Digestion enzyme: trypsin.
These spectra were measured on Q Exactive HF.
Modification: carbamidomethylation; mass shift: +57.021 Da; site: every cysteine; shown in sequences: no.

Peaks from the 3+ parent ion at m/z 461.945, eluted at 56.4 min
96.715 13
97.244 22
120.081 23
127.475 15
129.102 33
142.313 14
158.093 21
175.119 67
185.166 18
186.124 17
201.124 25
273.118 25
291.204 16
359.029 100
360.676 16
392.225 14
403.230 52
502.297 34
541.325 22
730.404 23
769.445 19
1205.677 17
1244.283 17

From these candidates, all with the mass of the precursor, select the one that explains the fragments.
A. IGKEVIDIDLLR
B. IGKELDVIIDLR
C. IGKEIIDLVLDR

Choice C (IGKEIIDLVLDR). Per candidate, the matched b and y ions number 1 for A, 3 for B and 6 for C.

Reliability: 0.99
Peak assignments: 175.119 -> y1; 403.230 -> y3; 502.297 -> y4; 730.404 -> y6; 541.325 -> b5; 769.445 -> b7; 158.093 -> y1-NH3; 273.118 -> y2-NH3; 186.124 -> internal GK